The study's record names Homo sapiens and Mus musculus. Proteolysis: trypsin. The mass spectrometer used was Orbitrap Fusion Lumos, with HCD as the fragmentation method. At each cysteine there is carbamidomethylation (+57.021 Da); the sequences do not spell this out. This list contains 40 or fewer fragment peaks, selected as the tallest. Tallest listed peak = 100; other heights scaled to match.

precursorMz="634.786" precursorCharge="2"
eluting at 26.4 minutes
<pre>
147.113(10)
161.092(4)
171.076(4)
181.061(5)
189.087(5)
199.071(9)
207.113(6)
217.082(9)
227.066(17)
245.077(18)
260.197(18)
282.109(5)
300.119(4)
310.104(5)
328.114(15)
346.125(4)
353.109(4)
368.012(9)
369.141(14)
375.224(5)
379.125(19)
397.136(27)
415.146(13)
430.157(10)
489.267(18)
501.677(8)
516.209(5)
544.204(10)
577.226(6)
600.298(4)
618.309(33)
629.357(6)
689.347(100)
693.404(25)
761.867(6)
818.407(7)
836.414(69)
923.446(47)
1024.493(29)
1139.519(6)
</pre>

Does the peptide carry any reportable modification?
No, none to report.

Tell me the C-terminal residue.
That is lysine (K).

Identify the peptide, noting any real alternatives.
#1 EDTSFAENDIK (99%)

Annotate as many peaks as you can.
{"689.35": "y6", "836.41": "y7", "923.45": "y8", "618.31": "y5", "1024.49": "y9", "245.08": "b2", "489.27": "y4", "260.20": "y2", "227.07": "b2-H2O", "328.11": "b3-H2O", "415.15": "b4-H2O", "430.16": "int(AEND)", "147.11": "y1", "217.08": "a2", "818.41": "y7-H2O", "1139.52": "y10", "375.22": "y3", "189.09": "int(TS)", "171.08": "int(TS-H2O)", "600.30": "y5-H2O", "161.09": "int(TS-CO)", "346.13": "b3"}

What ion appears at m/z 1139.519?
What appears at m/z 1139.519 is y10, namely the last 10 residues (DTSFAENDIK), charge 1+.

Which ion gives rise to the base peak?
Ion y6 is the peak at m/z 689.347: the last 6 residues (AENDIK), charge 1+.